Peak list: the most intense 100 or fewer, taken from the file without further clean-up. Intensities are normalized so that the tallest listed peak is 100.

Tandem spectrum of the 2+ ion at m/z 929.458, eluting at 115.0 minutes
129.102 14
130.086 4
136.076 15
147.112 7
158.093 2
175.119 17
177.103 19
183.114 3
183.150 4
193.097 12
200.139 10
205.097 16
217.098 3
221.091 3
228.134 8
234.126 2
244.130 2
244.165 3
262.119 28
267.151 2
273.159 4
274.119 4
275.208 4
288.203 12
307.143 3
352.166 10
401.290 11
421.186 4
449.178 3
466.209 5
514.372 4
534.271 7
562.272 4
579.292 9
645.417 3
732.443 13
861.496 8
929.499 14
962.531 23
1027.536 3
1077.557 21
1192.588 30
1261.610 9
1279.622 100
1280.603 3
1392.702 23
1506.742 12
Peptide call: GFFNLSDDTESMLILR
Confidence in the match: 99%
Mods: none
Elemental formula: C82H128N20O27S
Observed mass: 1856.901 Da
Peak annotations: y1-NH3 at 158.093, y1 at 175.119, a2 at 177.103, internal NL-CO at 200.139, b2 at 205.097, internal NL at 228.134, internal FN at 262.119, y2 at 288.203, b3 at 352.166, y3 at 401.290, b4-NH3 at 449.178, b4 at 466.209, y4 at 514.372, b5-NH3 at 562.272, b5 at 579.292, y5 at 645.417, y6 at 732.443, y7 at 861.496, y8 at 962.531, y9 at 1077.557, y10 at 1192.588, y11-H2O at 1261.610, y11 at 1279.622, y12 at 1392.702, y13 at 1506.742

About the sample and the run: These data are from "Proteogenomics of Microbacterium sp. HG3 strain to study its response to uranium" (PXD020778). The sample is from Microbacterium sp. Sample details: strain: HG3. Digested with trypsin. Data acquired on Q Exactive HF.